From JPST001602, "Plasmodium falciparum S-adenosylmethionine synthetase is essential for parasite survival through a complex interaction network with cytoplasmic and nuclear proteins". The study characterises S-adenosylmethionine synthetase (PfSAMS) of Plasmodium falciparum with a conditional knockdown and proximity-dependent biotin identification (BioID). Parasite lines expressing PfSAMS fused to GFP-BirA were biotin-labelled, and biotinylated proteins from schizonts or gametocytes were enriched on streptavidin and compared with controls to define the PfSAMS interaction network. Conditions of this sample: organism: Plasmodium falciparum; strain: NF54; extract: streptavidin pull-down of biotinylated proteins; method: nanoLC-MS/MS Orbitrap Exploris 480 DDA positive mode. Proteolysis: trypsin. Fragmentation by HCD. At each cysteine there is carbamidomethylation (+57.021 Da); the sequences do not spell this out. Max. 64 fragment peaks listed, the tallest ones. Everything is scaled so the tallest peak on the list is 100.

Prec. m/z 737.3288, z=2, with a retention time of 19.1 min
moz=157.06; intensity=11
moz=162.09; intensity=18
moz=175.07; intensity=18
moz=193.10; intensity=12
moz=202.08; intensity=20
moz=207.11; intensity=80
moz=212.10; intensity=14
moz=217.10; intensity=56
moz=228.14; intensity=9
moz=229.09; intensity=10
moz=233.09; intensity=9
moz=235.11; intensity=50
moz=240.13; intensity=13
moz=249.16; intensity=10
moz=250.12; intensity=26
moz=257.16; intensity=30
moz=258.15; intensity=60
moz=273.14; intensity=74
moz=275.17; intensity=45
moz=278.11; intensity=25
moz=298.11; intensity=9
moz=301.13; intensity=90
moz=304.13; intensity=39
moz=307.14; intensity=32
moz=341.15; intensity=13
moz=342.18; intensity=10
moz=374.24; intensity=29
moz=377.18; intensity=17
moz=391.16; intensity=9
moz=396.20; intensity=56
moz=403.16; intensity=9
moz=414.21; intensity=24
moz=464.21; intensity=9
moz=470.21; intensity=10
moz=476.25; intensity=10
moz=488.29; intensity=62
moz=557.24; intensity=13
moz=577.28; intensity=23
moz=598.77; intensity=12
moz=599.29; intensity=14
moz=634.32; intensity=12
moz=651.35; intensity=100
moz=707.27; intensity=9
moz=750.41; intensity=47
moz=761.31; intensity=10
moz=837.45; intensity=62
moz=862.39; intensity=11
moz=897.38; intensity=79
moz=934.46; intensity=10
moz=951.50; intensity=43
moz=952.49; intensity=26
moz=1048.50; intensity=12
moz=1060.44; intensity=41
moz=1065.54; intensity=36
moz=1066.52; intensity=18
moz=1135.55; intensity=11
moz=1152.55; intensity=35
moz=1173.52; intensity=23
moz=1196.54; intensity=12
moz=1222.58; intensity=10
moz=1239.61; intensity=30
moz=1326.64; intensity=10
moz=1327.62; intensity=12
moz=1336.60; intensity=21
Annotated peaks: 301.13 [b2] | 897.38 [y7] | 273.14 [a2] | 396.20 [b3-H2O] | 1060.44 [y8] | 307.14 [y2] | 414.21 [b3] | 1173.52 [y9] | 577.28 [b4] | 1336.60 [y10] | 557.24 [y4] | 341.15 [internal PNE] | 470.21 [y3]
Proposed peptide: HYIYPNESYCK, probability 99%
PTMs: only the fixed ones
Precursor mass error: +2.4 ppm
Matched intensity: 28%
Bonds covered: 7 of 10
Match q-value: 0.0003
Neutral mass: 1472.643 Da
Cleavage: one end was not made by the enzyme